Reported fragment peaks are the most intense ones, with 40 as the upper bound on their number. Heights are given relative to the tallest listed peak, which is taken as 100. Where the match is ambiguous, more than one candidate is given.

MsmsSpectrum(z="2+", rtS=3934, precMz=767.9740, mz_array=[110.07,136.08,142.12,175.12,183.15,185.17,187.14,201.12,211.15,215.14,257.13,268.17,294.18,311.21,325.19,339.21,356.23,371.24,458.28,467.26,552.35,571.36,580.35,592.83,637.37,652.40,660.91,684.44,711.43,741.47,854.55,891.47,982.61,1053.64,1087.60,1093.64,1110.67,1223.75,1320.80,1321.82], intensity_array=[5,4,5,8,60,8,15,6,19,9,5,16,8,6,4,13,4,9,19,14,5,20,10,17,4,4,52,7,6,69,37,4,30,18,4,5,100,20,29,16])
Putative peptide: LTPIGAQLGIISPVR (0.99)
Error: +6.0 ppm | Explained intensity: 88% | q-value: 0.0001 | Source protein: Mitochondrial translation optimization protein 1 (MTO1, P53070) | Residues: 489-503 | Organism: Saccharomyces cerevisiae | Stretches of unproven order: P13-V14
Fragment annotation: {"y11": 1110.67, "y7": 741.47, "internal-PI-CO": 183.15, "y13 2+": 660.91, "y8": 854.55, "y9": 982.61, "y13": 1320.80, "y5": 571.36, "y12": 1223.75, "internal-PI": 211.15, "y4": 458.28, "y10": 1053.64, "internal-PIG": 268.17, "a2": 187.14, "internal-PIGAQ": 467.26, "internal-PIGA": 339.21, "internal-PIGAQL": 580.35, "y3": 371.24, "b2": 215.14, "b3-H2O": 294.18, "y1": 175.12, "y6": 684.44, "internal-IS": 201.12, "y14 2+": 711.43, "internal-GAQ": 257.13, "y11-NH3": 1093.64, "y13-NH3 2+": 652.40}

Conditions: Sampled organism(s): Saccharomyces cerevisiae. Recorded for this sample: material: mitochondria; genotype: fmp40 deletion; method: Orbitrap Exploris 480, DDA positive mode. The digesting enzyme was trypsin. Fragmentation: HCD.